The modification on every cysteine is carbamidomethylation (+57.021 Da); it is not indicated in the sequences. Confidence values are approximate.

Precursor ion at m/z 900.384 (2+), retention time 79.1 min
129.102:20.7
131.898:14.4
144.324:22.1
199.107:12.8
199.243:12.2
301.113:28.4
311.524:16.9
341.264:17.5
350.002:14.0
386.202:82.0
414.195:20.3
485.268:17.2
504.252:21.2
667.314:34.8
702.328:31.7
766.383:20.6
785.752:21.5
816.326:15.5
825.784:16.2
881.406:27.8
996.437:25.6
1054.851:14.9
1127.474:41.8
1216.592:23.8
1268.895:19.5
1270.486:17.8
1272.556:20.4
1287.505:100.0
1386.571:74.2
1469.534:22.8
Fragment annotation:
ion	m/z
b4	301.11
a5	386.20
b5	414.20
y5	504.25
y6	667.31
y7	766.38
y8	881.41
y9	996.44
y10	1127.47
y11-17	1270.49
y11	1287.51
y12	1386.57
Assignment: AGDGIVCMDDVYGGTNR (99%)
Modifications: only the fixed ones
Chemical formula: C72H114N22O28S2
Calculated monoisotopic mass: 1798.7614 Da
Intensity explained: 60%
Cleavages seen: 9 of 16
Protein match: Cystathionine gamma-lyase (CTH, A0A671Z3D7)
Protein positions: 107-123
Taxon: Sparus aurata
Observed mass: 1798.753 Da
Residues the ladder does not order: A1-G4, G13-R17

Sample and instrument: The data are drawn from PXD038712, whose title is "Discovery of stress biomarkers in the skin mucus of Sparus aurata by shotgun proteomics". The specimen is from Sparus aurata. Sample details: material: skin mucus; treatment: hypoxia. The peptides result from digestion with trypsin. Instrument | Q Exactive.